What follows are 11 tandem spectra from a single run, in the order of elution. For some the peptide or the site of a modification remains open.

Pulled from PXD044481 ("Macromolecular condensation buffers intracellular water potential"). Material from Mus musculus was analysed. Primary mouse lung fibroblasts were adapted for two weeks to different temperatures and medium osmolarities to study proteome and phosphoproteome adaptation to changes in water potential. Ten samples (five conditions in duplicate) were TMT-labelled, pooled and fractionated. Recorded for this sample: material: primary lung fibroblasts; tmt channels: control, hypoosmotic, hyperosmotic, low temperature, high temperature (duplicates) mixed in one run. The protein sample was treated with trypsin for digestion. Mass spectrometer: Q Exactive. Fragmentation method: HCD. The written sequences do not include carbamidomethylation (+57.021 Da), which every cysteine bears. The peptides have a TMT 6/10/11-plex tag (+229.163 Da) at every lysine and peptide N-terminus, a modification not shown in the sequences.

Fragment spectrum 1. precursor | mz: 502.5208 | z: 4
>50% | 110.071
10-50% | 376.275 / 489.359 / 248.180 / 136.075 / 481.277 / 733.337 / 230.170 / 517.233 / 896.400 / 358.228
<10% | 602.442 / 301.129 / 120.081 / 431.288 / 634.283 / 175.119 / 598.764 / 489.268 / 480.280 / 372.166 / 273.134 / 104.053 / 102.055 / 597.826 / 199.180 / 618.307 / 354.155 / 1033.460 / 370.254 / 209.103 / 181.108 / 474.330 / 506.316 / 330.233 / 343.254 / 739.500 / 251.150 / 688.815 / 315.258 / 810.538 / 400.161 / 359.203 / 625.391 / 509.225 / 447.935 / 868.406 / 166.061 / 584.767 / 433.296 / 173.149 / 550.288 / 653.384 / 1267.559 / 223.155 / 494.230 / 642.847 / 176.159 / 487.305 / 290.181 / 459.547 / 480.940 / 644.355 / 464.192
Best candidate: QMEDYHYAHLIK via the M+1 peak - high
Modifications: only the fixed ones
Formula: C86[13C]8H142N20[15N]2O24S
Protein's organism: Mus musculus
Peak annotations: 102.055 (imm E), 104.053 (imm M), 110.071 (imm H), 136.075 (imm Y), 181.108 (int(AH-CO)), 209.103 (int(AH)), 223.155 (int(HL-CO)), 230.170 (tag ion), 251.150 (int(HL)), 273.134 (int(YH-CO)), 301.129 (int(YH)), 330.233 (a1), 358.228 (b1), 370.254 (y4(2+)), 372.166 (int(HYA)), 376.275 (y1), 464.192 (int(YHY)), 487.305 (y6(2+)), 489.268 (b2), 489.359 (y2), 509.225 (int(HYAH)), 517.233 (b6(2+)), 598.764 (b7(2+)), 602.442 (y3), 618.307 (b3), 634.283 (b8(2+)), 733.337 (b4), 739.500 (y4), 810.538 (y5), 868.406 (a5), 896.400 (b5), 1033.460 (b6), 1267.559 (b8)

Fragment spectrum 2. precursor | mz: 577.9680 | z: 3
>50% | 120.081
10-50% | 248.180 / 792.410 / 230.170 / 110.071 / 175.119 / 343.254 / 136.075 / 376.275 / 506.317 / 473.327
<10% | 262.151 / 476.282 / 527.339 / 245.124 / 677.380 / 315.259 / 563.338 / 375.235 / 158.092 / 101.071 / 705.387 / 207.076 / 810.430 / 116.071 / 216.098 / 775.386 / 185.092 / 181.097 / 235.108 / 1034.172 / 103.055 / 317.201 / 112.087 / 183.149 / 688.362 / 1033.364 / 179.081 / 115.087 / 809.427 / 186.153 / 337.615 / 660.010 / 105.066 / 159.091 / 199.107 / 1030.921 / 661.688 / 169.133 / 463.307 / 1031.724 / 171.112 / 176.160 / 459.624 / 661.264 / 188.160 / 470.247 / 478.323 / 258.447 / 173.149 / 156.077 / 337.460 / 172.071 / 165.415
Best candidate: LYGNDFSQTTISR via the M+1 peak - high
Modifications: only the fixed ones
Formula: C73[13C]4H120N19[15N]O25
Peak annotations: 101.071 (imm Q), 112.087 (imm R-NH3), 120.081 (imm F), 136.075 (imm Y), 158.092 (y1-NH3), 172.071 (int(GN)), 175.119 (y1), 216.098 (int(SQ)), 230.170 (tag ion), 235.108 (int(FS)), 245.124 (y2-NH3), 262.151 (y2), 315.259 (a1), 343.254 (b1), 375.235 (y3), 470.247 (y8(2+)), 476.282 (y4), 478.323 (a2), 506.317 (b2), 563.338 (b3), 677.380 (b4), 688.362 (y6-NH3), 705.387 (y6), 775.386 (b5-NH3), 792.410 (b5)

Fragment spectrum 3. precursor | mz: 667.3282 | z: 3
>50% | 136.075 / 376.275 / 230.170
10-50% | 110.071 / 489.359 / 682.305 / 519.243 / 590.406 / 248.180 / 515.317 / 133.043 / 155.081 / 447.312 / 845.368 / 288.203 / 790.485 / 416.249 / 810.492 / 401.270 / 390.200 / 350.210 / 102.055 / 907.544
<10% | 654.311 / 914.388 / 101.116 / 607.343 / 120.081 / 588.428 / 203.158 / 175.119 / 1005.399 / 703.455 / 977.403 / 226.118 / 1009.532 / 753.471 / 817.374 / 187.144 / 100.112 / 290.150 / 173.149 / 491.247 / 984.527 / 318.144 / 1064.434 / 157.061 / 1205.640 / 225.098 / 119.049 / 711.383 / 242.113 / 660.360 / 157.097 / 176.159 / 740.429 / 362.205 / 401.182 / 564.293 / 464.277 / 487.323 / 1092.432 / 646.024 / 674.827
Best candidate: CEYYCSPGYTLK via the M+1 peak - high
Modifications: only the fixed ones
Formula: C84[13C]8H137N17[15N]2O26S2
Protein's organism: Mus musculus
Peak annotations: 102.055 (imm E), 133.043 (imm C(cam)), 136.075 (imm Y), 155.081 (int(PG)), 230.170 (tag ion), 242.113 (int(SPG)), 318.144 (int(PGY)), 362.205 (a1), 376.275 (y1), 390.200 (b1), 489.359 (y2), 491.247 (a2), 519.243 (b2), 590.406 (y3), 654.311 (a3), 682.305 (b3), 753.471 (y4), 810.492 (y5), 817.374 (a4), 845.368 (b4), 907.544 (y6), 977.403 (a5), 1005.399 (b5), 1064.434 (a6), 1092.432 (b6)

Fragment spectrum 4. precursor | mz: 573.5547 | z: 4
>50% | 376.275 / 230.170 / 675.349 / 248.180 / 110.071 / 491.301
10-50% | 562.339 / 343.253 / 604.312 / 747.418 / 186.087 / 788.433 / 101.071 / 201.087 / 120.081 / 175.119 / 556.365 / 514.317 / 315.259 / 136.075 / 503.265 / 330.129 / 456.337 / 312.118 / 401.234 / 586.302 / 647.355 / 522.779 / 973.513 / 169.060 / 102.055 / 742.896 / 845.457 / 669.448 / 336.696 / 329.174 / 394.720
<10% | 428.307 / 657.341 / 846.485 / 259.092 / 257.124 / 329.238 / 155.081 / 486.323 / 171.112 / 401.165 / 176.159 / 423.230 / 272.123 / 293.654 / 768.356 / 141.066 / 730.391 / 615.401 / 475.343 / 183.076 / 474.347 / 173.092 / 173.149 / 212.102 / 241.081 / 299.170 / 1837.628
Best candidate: SGETALGQAEEAAVGQADK via the M+1 peak - high
Modifications: only the fixed ones
Formula: C90[13C]8H162N24[15N]2O36
Protein's organism: Mus musculus
Peak annotations: 101.071 (imm Q), 102.055 (imm E), 230.170 (tag ion), 257.124 (int(GQA)), 272.123 (int(EAA)), 299.170 (int(LGQ)), 312.118 (int(AEE-H2O)), 330.129 (int(AEE)), 336.696 (y4-H2O(2+)), 376.275 (y1), 401.165 (int(AEEA)), 491.301 (y2), 503.265 (b3), 562.339 (y3), 586.302 (b4-H2O), 604.312 (b4), 647.355 (a5), 657.341 (b5-H2O), 675.349 (b5), 730.391 (y5-NH3), 747.418 (y5), 788.433 (b6), 845.457 (b7), 846.485 (y6), 973.513 (b8)

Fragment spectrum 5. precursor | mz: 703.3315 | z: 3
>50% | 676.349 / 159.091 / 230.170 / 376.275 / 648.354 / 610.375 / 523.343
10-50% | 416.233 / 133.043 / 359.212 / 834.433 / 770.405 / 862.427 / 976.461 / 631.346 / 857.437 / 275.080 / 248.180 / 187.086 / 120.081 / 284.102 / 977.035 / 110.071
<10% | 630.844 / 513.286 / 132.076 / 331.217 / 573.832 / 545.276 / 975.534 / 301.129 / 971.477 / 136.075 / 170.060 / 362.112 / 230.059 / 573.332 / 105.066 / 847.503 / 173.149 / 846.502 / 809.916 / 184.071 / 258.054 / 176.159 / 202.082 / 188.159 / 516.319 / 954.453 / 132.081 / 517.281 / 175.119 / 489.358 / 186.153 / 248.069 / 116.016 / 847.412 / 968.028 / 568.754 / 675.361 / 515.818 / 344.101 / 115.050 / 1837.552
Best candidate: EGPYWNCNSCSFK via the M+1 peak - high
Modifications: only the fixed ones
Formula: C87[13C]8H137N21[15N]2O27S2
Protein's organism: Mus musculus
Peak annotations: 120.081 (imm F), 133.043 (imm C(cam)), 136.075 (imm Y), 159.091 (imm W), 184.071 (int(NS-H2O)), 202.082 (int(NS)), 230.059 (int(SC-H2O)), 230.170 (tag ion), 248.069 (int(SC)), 275.080 (int(NC)), 301.129 (int(WN)), 331.217 (a1), 344.101 (int(CNS-H2O)), 359.212 (b1), 362.112 (int(CNS)), 376.275 (y1), 416.233 (b2), 513.286 (b3), 523.343 (y2), 610.375 (y3), 648.354 (a4), 676.349 (b4), 770.405 (y4), 834.433 (a5), 857.437 (y5), 862.427 (b5), 954.453 (y6-NH3), 971.477 (y6)

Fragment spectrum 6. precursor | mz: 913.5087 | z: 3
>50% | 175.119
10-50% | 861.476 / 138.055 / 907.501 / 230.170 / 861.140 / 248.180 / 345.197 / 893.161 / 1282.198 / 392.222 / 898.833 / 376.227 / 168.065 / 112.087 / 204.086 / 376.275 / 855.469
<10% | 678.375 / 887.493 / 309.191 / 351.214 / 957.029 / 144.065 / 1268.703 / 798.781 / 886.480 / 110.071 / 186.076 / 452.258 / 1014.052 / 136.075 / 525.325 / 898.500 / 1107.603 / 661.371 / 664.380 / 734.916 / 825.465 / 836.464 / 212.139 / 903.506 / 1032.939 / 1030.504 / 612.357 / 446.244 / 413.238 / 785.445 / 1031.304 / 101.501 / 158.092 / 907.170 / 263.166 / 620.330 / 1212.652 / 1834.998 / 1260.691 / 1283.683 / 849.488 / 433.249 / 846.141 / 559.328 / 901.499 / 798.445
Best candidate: DTLTSRPAQGVITTLENVSPPRR via the M+1 peak - high
Modifications: only the fixed ones
Formula: C114[13C]4H202N35[15N]O38
Protein's organism: Mus musculus
Peak annotations: 112.087 (imm R-NH3), 158.092 (y1-NH3), 175.119 (y1), 230.170 (tag ion), 263.166 (y4(2+)), 345.197 (b1), 351.214 (int(PPR)), 413.238 (y7(2+)), 446.244 (b2), 452.258 (b6(2+)), 525.325 (y4), 559.328 (b3), 612.357 (y5), 620.330 (b10-NH3(2+)), 678.375 (b11(2+)), 734.916 (b12(2+)), 785.445 (b13(2+)), 798.445 (y22(3+)), 798.781 (y22(3+) isotope), 825.465 (y7), 886.480 (b6-NH3), 903.506 (b6), 907.170 (parent-H2O(3+)), 907.501 (parent-NH3(3+)), 957.029 (b16(2+)), 1014.052 (b17(2+)), 1282.198 (b22(2+)), 1834.998 (y17)

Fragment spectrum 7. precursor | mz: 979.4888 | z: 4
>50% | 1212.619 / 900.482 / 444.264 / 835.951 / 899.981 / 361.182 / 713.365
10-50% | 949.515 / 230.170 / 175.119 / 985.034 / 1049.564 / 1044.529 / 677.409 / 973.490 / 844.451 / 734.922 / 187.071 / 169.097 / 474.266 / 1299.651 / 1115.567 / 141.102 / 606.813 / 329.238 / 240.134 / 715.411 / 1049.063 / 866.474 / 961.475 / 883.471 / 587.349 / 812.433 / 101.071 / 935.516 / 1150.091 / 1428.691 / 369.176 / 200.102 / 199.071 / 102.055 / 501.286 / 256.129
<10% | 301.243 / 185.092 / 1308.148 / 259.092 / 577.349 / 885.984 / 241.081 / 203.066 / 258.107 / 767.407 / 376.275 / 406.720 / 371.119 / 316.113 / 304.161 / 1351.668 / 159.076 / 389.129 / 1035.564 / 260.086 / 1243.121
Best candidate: VDGPDVALKDSDQVAQSDGEESPAAEEQLLGER via the M+2 peak - high
Modifications: only the fixed ones
Formula: C158[13C]8H268N42[15N]2O64
Protein's organism: Mus musculus
Peak annotations: 101.071 (imm Q), 102.055 (imm E), 141.102 (int(PA-CO)), 159.076 (int(GE-CO)), 169.097 (int(PA)), 175.119 (y1), 185.092 (int(SP)), 187.071 (int(GE)), 200.102 (int(AQ)), 203.066 (int(DS)), 230.170 (tag ion), 240.134 (int(PAA)), 241.081 (int(EE-H2O)), 256.129 (int(SPA)), 258.107 (int(EQ)), 259.092 (int(EE)), 260.086 (int(SDG)), 301.243 (a1), 304.161 (y2), 316.113 (int(GEE)), 329.238 (b1), 361.182 (y3), 369.176 (int(GPDV)), 389.129 (int(SDGE)), 444.264 (b2), 474.266 (y4), 501.286 (b3), 587.349 (y5), 606.813 (y11(2+)), 677.409 (b9(2+)), 713.365 (b5), 715.411 (y6), 734.922 (b10(2+)), 812.433 (b6), 835.951 (b12(2+)), 844.451 (y7), 883.471 (b7), 899.981 (b13(2+)), 900.482 (b13(2+) isotope), 949.515 (b14(2+)), 973.490 (y8), 985.034 (b15(2+)), 1044.529 (y9), 1049.063 (b16(2+)), 1049.564 (b16(2+) isotope), 1115.567 (y10), 1150.091 (b18(2+)), 1212.619 (y11), 1243.121 (b20(2+)), 1299.651 (y12), 1428.691 (y13)

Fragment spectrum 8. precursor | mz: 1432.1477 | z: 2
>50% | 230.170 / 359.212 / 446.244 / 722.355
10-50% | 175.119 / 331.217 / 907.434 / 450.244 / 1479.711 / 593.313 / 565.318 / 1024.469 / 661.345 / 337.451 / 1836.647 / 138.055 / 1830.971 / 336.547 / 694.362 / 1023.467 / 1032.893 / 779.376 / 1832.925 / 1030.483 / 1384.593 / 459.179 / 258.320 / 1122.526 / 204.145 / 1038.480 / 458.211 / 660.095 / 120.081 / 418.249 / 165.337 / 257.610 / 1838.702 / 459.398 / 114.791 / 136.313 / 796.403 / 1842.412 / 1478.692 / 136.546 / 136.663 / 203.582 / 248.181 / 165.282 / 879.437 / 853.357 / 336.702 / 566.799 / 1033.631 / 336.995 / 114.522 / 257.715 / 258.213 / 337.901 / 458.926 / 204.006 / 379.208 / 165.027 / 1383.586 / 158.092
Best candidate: ESFEGQMTEDNIEVGICNEAGFR via the M+2 peak - high
Modifications: only the fixed ones
Formula: C117[13C]4H186N31[15N]O44S2
Protein's organism: Mus musculus
Peak annotations: 120.081 (imm F), 158.092 (y1-NH3), 175.119 (y1), 230.170 (tag ion), 331.217 (a1), 359.212 (b1), 379.208 (y3), 418.249 (a2), 446.244 (b2), 450.244 (y4), 565.318 (a3), 593.313 (b3), 694.362 (a4), 722.355 (b4), 779.376 (b5), 853.357 (y7), 879.437 (a6), 907.434 (b6), 1023.467 (y9), 1024.469 (y9 isotope), 1038.480 (b7), 1122.526 (y10), 1383.586 (b10), 1384.593 (b10 isotope), 1478.692 (y13)

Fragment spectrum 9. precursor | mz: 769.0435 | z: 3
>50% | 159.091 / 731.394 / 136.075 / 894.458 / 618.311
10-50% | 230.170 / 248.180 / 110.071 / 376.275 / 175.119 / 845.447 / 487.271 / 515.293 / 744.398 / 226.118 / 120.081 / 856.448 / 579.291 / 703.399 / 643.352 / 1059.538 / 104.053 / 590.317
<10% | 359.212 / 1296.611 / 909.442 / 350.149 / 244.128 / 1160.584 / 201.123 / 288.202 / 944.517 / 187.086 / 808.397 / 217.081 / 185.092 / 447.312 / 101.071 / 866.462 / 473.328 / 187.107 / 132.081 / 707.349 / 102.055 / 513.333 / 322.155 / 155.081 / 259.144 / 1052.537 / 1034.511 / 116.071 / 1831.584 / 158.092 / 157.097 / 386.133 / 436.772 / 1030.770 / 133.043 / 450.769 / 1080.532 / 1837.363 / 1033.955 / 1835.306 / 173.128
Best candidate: EQMIYWTDVTTQGSM[+15.9949]IR via the M+1 peak - high
Modifications: oxidation on M15
Formula: C97[13C]4H159N24[15N]O32S2
Protein's organism: Mus musculus
Peak annotations: 101.071 (imm Q), 102.055 (imm E), 104.053 (imm M), 136.075 (imm Y), 158.092 (y1-NH3), 159.091 (imm W), 173.128 (int(VT-CO)), 175.119 (y1), 201.123 (int(VT)), 217.081 (int(TD)), 230.170 (tag ion), 288.202 (y2), 322.155 (int(YW-CO)), 350.149 (int(YW)), 359.212 (b1), 487.271 (b2), 515.293 (y5-CH4SO), 579.291 (y5), 590.317 (a3), 618.311 (b3), 643.352 (y6-CH4SO), 703.399 (a4), 707.349 (y6), 731.394 (b4), 744.398 (y7-CH4SO), 808.397 (y7), 845.447 (y8-CH4SO), 866.462 (a5), 894.458 (b5), 909.442 (y8), 944.517 (y9-CH4SO), 1052.537 (a6), 1059.538 (y10-CH4SO), 1080.532 (b6), 1160.584 (y11-CH4SO), 1296.611 (b8)

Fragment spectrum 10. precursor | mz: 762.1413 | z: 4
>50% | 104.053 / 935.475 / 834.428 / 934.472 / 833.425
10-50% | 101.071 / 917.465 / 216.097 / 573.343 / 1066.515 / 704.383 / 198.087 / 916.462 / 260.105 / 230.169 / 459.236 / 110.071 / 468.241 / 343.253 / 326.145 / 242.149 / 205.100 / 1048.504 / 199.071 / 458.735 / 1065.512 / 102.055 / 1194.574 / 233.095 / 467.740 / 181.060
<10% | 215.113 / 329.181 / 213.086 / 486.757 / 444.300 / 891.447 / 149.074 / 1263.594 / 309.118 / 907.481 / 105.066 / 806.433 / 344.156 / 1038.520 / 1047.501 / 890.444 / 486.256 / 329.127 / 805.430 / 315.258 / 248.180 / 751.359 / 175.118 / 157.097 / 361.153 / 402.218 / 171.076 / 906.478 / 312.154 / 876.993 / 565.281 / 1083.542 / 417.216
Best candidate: GDYWHSDTTPVDLEYPLLRPVGQR via the M+2 peak - very low; or GDYWHSDTTPVDLEYPLLRPVGQ[+0.9840]R via the M+1 peak - very low
A deamidated peptide is hard to tell from a heavier isotope of the unmodified one.
Peak annotations, assuming the first: 101.071 (imm Q), 102.055 (imm E), 110.071 (imm H), 175.118 (y1), 230.169 (tag ion), 402.218 (b2), 565.281 (b3), 751.359 (b4)

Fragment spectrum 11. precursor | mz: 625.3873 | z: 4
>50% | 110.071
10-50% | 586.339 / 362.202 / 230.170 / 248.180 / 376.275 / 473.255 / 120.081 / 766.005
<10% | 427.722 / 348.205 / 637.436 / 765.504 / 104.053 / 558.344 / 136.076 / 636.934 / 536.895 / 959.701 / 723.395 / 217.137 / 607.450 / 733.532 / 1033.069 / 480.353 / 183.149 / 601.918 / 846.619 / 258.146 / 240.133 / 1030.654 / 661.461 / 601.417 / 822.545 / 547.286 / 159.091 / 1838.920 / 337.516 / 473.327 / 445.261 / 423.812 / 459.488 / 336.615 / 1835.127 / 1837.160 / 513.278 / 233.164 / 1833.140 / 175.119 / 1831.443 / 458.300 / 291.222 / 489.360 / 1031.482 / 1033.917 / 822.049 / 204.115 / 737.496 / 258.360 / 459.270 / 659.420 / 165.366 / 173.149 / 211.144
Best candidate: DGALHMIGSLAEILLKK via the M+2 peak - high
Modifications: only the fixed ones
Formula: C105[13C]12H201N24[15N]3O29S
Protein's organism: Mus musculus
Peak annotations: 104.053 (imm M), 110.071 (imm H), 230.170 (tag ion), 240.133 (int(IGS-H2O)), 258.146 (int(IGS)), 362.202 (b5(2+)), 376.275 (y1), 423.812 (y3(2+)), 427.722 (b6(2+)), 445.261 (a3), 473.255 (b3), 480.353 (y4(2+)), 536.895 (y5(2+)), 547.286 (b9-H2O(2+)), 558.344 (a4), 586.339 (b4), 601.417 (y6(2+)), 601.918 (y6(2+) isotope), 636.934 (y7(2+)), 637.436 (y7(2+) isotope), 723.395 (b5), 733.532 (y2), 765.504 (y10(2+)), 766.005 (y10(2+) isotope), 822.049 (y11(2+)), 822.545 (y11(2+) isotope), 846.619 (y3), 959.701 (y4)